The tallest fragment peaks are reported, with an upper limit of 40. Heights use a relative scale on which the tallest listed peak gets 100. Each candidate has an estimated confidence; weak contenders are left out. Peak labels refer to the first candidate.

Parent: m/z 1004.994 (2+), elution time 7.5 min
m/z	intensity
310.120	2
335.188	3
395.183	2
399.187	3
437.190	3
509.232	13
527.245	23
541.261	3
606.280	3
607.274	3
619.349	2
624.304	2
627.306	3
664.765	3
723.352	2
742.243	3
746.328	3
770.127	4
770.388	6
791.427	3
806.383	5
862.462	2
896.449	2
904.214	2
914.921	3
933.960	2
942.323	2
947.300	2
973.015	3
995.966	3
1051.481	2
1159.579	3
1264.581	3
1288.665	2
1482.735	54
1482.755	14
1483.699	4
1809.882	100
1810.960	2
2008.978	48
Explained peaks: y3 +TSK at 335.188; y7 at 619.349; y9 +TA at 791.427; y10 +A at 862.462; y13 +APE at 1159.579; y16 +PPE at 1482.735; y17^2 +E at 806.383; y19 +PT at 1809.882; b5 at 527.245; b6 +P at 624.304; y19-H2O^2 at 896.449; b5-H2O at 509.232; b6-H2O at 606.280; p at 2008.978; int APTE at 399.187; int PEATAA at 541.261
Likeliest peptide: (+57.02)-AAPTEPPEAPEATAAGGVTSK - weak, 40%; else something else - weak, 60%
Precursor neutral mass: 2007.973 Da

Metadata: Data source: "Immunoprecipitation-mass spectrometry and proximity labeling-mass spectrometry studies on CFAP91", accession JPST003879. The sample was taken from Mus musculus. For digestion, trypsin was used.